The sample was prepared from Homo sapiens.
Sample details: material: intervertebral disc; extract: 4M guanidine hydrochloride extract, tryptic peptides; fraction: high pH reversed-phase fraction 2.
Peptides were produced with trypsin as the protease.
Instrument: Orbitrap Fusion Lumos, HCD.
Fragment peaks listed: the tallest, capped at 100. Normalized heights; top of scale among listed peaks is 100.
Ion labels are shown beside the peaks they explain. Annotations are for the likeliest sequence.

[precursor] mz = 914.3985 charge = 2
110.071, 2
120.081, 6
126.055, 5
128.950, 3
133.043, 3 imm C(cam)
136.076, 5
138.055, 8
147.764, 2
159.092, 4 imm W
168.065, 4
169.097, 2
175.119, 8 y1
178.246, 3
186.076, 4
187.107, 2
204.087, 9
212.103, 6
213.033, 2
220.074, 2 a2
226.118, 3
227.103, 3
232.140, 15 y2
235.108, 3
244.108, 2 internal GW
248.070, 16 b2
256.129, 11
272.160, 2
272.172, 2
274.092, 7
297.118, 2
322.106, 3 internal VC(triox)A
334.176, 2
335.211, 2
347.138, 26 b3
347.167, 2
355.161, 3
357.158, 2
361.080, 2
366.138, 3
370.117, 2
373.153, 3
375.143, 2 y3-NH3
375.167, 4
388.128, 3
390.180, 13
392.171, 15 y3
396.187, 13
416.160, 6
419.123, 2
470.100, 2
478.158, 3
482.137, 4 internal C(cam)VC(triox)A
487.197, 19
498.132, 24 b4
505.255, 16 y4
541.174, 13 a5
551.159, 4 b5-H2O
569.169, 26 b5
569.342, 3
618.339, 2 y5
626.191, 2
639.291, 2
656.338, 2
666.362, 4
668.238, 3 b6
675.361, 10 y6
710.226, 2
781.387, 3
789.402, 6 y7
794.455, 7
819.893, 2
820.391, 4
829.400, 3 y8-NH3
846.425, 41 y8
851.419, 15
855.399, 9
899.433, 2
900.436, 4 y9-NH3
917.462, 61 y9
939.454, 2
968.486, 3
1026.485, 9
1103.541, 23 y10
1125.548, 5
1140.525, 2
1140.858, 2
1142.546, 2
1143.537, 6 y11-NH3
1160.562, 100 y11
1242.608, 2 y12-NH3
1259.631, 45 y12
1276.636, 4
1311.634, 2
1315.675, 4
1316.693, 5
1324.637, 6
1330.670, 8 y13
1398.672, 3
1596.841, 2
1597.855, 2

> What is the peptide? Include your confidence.
#1 SC(cam)VC(triox)AVGWAGNGILC(cam)GR, 0.90

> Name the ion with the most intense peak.
The annotation at m/z 1160.562 is y11, which stands for the last 11 residues (GWAGNGILCGR), charge 1+.